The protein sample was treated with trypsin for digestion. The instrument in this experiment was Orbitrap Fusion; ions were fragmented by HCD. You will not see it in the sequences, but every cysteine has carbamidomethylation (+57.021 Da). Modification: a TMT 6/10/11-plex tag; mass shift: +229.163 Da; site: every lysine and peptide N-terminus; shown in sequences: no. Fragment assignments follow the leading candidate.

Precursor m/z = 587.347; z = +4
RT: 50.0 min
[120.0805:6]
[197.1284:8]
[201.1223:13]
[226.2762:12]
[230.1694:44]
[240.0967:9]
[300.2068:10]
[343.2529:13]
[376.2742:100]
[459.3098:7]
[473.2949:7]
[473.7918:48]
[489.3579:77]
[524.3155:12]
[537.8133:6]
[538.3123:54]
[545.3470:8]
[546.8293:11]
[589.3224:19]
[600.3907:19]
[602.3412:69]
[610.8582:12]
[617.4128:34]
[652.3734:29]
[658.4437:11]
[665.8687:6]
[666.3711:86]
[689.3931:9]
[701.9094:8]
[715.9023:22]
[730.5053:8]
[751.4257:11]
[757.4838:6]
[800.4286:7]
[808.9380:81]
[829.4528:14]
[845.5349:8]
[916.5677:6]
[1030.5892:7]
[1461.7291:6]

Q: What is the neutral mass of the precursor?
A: A neutral mass of 2345.359 Da follows from (m/z − 1.00728) × 4.

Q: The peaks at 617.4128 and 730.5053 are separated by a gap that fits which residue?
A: It works out to 113.0925, which fits leucine or isoleucine (L/I) (residue mass 113.0841).

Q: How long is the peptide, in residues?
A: It has 14 residues.

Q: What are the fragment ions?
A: {"230.1694": "intact tag", "343.2529": "b1", "376.2742": "y1", "473.7918": "b4(2+)", "489.3579": "y2", "538.3123": "b5(2+)", "589.3224": "b3", "600.3907": "y3-NH3", "602.3412": "b6(2+)", "617.4128": "y3", "666.3711": "b7(2+)", "715.9023": "b8(2+)", "730.5053": "y4", "751.4257": "b9(2+)", "800.4286": "b10-NH3(2+)", "808.9380": "b10(2+)", "845.5349": "y5", "916.5677": "y6"}

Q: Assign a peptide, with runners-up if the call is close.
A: LMDKEQQVADLQLK (99%)